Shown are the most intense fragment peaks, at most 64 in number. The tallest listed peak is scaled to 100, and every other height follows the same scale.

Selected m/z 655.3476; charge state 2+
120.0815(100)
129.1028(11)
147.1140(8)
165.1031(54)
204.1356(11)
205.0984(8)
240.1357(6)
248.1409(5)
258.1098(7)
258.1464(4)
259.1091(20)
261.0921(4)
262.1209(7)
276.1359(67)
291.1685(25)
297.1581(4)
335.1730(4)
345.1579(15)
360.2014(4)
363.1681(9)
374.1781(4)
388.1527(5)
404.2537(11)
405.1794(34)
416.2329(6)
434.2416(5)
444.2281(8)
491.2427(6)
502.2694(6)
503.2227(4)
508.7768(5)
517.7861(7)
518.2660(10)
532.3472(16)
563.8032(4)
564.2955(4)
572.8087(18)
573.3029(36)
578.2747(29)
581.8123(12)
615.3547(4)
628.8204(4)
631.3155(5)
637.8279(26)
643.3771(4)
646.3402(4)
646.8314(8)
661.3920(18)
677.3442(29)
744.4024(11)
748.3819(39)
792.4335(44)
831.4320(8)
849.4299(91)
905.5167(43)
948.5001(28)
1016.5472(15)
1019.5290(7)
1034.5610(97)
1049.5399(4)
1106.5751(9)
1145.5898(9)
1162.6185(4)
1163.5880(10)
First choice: FQELMEKISGK (0.99)
PTMs: none | Formula: C58H96N14O18S | Theoretical neutral mass: 1308.6748 Da | Mass error: +4.5 ppm | Matched intensity: 63% | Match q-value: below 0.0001 | Protein: Control of competence regulator ComK, YlbF/YmcA (DEACI_0469, A0A8S0X373) | Location: 95-105 | Organism: Acididesulfobacillus acetoxydans | Precursor neutral mass: 1308.681 Da | Residues whose order the peaks leave open: none
Marked peaks:
147.1140,y1 +K
204.1356,y2 +G
291.1685,y3 +S
404.2537,y4 +I
532.3472,y5 +K
661.3920,y6 +E
792.4335,y7 +M
905.5167,y8 +L
1034.5610,y9 +E
517.7861,y9²⁺
1162.6185,y10 +Q
581.8123,y10²⁺
276.1359,b2 +FQ
405.1794,b3 +E
518.2660,b4 +L
1019.5290,b8
1106.5751,b9 +S
1163.5880,b10 +G
129.1028,y1-H2O
643.3771,y6-H2O
1016.5472,y9-H2O
508.7768,y9-H2O²⁺
1145.5898,y10-NH3
572.8087,y10-H2O²⁺
573.3029,y10-NH3²⁺
259.1091,b2-NH3
388.1527,b3-NH3
248.1409,a2
646.3402,parent-H2O²⁺
646.8314,parent-NH3²⁺
240.1357,internal-EK-H2O
258.1098,internal-QE
258.1464,internal-EK
261.0921,internal-ME
374.1781,internal-ELM
502.2694,internal-LMEK
503.2227,internal-ELME
120.0815,imm F
Likely also present: FGGTVTAVSMGGAR [z=2] - b2 205.0984, b3 262.1209, y4 360.2014, b4 363.1681, y5 491.2427, y6 578.2747, y7 677.3442, y8 748.3819, y9 849.4299, y10 948.5001

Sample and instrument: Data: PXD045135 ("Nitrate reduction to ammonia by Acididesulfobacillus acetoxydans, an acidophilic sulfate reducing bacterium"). Source organism: Acididesulfobacillus acetoxydans. Conditions of this sample: strain: DSM 29876; material: cells; medium: anoxic basal medium with glycerol and yeast extract; time: mid-exponential phase; treatment: sulfate as electron acceptor (20 mM sulfate). Protease: trypsin. The instrument in this experiment was Orbitrap Exploris 480; ions were fragmented by HCD.